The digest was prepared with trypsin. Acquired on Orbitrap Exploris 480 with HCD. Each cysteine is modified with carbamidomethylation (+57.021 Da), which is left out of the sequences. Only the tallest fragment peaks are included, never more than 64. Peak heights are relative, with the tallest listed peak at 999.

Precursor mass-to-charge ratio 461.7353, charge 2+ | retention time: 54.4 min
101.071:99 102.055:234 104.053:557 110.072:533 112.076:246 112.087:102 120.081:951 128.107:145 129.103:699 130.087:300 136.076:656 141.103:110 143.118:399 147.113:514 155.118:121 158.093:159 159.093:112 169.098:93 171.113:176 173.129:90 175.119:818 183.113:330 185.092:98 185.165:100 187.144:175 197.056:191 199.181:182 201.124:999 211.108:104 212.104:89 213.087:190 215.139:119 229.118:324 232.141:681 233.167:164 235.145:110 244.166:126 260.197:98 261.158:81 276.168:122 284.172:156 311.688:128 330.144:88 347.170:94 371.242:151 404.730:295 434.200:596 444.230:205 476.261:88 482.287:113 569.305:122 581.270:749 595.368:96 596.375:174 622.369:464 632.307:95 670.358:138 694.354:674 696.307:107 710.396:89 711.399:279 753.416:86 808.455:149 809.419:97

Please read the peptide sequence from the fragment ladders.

The neutral mass calculated from the precursor m/z 461.7353 and charge 2+ is 921.456 Da.

Reading from the C-terminal end, the y series starts at water plus a proton (19.018):
y1 175.119: +156.101 = R
y2 232.141: +57.022 = G
y3 347.170: +115.029 = D
y4 434.200: +87.030 = S
y5 581.270: +147.070 = F
y6 694.354: +113.084 = L/I
From: last y ion; to: whole peptide (MH+); difference: 228.11 = a gap (could be D + L/I, or E + V, or M + P, in either order)

Partial sequence: [228.11]LFSDGR. Leu and Ile weigh the same, so both are written L.

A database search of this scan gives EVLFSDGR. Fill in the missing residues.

228.11: EV, 228.111 by calculation
Peptide mass: 921.456 Da (calculated).

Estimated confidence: 0.99
Fragment annotation:
m/z 102.055: a1
m/z 112.087: imm(R-NH3)
m/z 120.081: imm(F)
m/z 158.093: y1-NH3
m/z 175.119: y1
m/z 201.124: a2
m/z 211.108: b2-H2O
m/z 229.118: b2
m/z 232.141: y2
m/z 330.144: y3-NH3
m/z 347.170: y3
m/z 434.200: y4
m/z 581.270: y5
m/z 694.354: y6